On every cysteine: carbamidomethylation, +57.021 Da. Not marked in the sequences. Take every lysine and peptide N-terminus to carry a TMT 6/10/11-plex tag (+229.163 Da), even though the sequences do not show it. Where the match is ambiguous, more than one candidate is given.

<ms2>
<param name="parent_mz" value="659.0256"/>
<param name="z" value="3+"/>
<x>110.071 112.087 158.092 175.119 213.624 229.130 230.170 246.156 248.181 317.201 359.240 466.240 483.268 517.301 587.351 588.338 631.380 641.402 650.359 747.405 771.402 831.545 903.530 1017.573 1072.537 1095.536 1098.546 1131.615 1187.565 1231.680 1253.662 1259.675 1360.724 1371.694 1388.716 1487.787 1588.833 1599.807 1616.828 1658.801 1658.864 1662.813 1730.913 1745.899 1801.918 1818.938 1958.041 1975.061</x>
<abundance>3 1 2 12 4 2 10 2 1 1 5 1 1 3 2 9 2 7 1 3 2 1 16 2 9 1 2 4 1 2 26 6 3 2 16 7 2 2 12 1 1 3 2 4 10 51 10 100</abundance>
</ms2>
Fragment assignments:
112.087: Imm-R-NH3
158.092: y1-NH3
175.119: y1
229.130: y2-NH3
230.170: cleaved tag
246.156: y2
317.201: b1
359.240: y3
587.351: y5
903.530: b4
1017.573: b6
1072.537: y10
1131.615: b7
1187.565: y11
1231.680: a8
1259.675: b8
1360.724: a9
1371.694: b9-NH3
1388.716: b9
1487.787: b10
1588.833: a11
1599.807: b11-NH3
1616.828: b11
1658.864: y13
1975.061: prec
Potential peptides: {"SNKDGGNQEVEIAR": 0.99}
Elemental formula: C76[13C]8H141N23[15N]2O29
Calculated monoisotopic mass: 1974.0536 Da
Matched intensity: 60%
Protein match: cAMP-dependent protein kinase type II-alpha regulatory subunit (PRKAR2A, P13861)
Protein positions: 316-329
Order not fixed by the main ion series: N2-K3

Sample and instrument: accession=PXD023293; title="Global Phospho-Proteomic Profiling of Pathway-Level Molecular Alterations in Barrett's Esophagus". Organism of origin: Homo sapiens. Recorded for this sample: material: esophageal biopsy; multiplexed: Barrett's esophagus, paired adjacent normal and non-Barrett's control biopsies. The digest was prepared with trypsin. Measured on Q Exactive HF-X. Processing: isotope clusters collapsed and converted to charge 1; other peaks left as measured.